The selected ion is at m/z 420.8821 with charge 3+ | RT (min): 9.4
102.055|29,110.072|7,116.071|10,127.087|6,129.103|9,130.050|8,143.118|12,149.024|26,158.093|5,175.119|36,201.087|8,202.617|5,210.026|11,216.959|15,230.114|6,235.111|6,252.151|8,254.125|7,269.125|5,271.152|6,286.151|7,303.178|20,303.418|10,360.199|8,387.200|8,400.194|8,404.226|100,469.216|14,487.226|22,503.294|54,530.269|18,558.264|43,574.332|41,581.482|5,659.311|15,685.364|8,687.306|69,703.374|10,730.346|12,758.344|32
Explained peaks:
ion	m/z
y(1) +R	175.119
y(2) +Q	303.178
y(3) +T	404.226
y(3) 2+	202.617
y(4) +V	503.294
y(4) 2+	252.151
y(5) +A	574.332
y(6) +E	703.374
b(2) +NR	271.152
b(3) +E	400.194
b(4) +S	487.226
b(5) +A	558.264
b(6) +E	687.306
b(7) +A	758.344
y(1)-NH3	158.093
y(2)-NH3	286.151
y(3)-NH3	387.200
y(6)-H2O	685.364
b(2)-NH3	254.125
b(4)-H2O	469.216
b(4)-H2O 2+	235.111
a(5)	530.269
a(6)	659.311
a(7)	730.346
internal-AE	201.087
internal-TQ	230.114
Imm-E	102.055
Shortlist:
1. NRESAEAVTQR [near certain, 99%]
Chemical formula: C49H85N19O20
Monoisotopic mass: 1259.6218 Da
Precursor mass error: +2.1 ppm
Share of listed intensity explained: 82%
Bonds covered: 9 of 10
Source protein: 3-oxoacyl-[acyl-carrier-protein] reductase FabG (fabG, A0A0S4KPC0)
Residues: 37-47

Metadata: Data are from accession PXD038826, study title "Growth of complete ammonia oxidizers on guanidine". organism=Candidatus Nitrospira inopinata. Protein digestion was performed with trypsin. Precursors were fragmented using HCD; instrument: Q Exactive HF.